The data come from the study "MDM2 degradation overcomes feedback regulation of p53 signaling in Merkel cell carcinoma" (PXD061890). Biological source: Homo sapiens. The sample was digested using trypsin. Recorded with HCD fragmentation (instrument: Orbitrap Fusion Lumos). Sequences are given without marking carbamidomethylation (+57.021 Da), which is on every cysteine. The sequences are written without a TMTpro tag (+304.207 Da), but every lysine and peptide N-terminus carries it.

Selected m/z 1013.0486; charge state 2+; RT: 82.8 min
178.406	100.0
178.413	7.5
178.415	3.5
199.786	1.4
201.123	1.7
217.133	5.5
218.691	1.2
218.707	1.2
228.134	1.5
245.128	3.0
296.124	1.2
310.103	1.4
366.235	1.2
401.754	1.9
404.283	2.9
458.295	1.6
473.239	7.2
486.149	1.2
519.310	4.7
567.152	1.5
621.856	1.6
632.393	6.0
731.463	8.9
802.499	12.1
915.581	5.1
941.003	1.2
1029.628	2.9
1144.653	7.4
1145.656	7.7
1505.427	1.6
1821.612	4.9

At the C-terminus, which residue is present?
That is tyrosine (Y).

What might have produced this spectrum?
{"VDIVAINDPFIDLNY": "99%"}

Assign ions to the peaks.
296.124 = y2 | 404.283 = b1 | 519.310 = b2 | 632.393 = b3 | 731.463 = b4 | 802.499 = b5 | 915.581 = b6 | 1029.628 = b7 | 1144.653 = b8 | 473.239 = internal-DPFI | 1145.656 = b8 isotope